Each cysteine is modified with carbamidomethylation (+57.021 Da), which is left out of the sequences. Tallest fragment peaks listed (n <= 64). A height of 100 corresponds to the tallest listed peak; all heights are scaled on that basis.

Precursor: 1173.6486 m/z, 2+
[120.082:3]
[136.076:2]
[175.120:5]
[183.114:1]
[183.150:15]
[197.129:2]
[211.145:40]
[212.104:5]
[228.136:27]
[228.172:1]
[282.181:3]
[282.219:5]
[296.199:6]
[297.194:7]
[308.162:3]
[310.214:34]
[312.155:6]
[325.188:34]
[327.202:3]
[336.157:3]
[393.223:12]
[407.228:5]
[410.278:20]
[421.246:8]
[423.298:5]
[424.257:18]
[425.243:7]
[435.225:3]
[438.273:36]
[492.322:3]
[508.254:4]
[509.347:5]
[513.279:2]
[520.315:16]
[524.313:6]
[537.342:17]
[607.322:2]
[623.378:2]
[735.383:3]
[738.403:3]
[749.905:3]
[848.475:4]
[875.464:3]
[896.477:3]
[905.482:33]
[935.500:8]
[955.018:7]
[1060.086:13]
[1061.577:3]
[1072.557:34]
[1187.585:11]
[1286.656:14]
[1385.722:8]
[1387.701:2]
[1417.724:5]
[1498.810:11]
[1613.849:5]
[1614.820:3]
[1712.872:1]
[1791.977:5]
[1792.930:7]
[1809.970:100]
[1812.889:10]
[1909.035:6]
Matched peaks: 175.120 [y1] | 393.223 [y3] | 508.254 [y4] | 607.322 [y5] | 735.383 [y6] | 935.500 [y8] | 1072.557 [y9] | 1187.585 [y10] | 1286.656 [y11] | 1385.722 [y12] | 1613.849 [y14] | 1809.970 [y16] | 905.482 [y16(2+)] | 1909.035 [y17] | 955.018 [y17(2+)] | 1060.086 [y19(2+)] | 228.136 [b2] | 325.188 [b3] | 438.273 [b4] | 537.342 [b5] | 1792.930 [y16-17] | 896.477 [y16-18(2+)] | 308.162 [b3-17] | 421.246 [b4-17] | 520.315 [b5-17] | 297.194 [a3] | 410.278 [a4] | 509.347 [a5] | 183.150 [internal PL-28] | 197.129 [internal VP] | 211.145 [internal PL] | 212.104 [internal NP] | 296.199 [internal VPV] | 310.214 [internal PLV] | 312.155 [internal PVD] | 424.257 [internal NPLV] | 425.243 [internal PVDL] | 524.313 [internal PVDLV] | 623.378 [internal PVDLVV] | 120.082 [imm. F]
Proposed sequence: INPLVPVDLVVDHSIQVDFAR (prob. 98%)
Modifications: none; Elemental formula: C107H172N28O31; Theoretical neutral mass: 2345.2743 Da; Share of listed intensity explained: 87%; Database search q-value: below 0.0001; Measured neutral mass: 2345.283 Da; Stretches of unproven order: I1-N2, P6-V7, D8-L9, S14-I15, F19-A20

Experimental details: The sample derives from Arabidopsis thaliana. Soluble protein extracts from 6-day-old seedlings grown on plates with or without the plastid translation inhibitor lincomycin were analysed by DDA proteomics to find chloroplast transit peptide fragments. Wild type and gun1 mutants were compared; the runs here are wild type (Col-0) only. Recorded for this sample: strain: Col-0; genotype: wild type; material: seedlings (cotyledons); treatment: none (no lincomycin); time: 6 days after sowing; extract: soluble protein fraction. The digesting enzyme was trypsin. Measured on Q Exactive.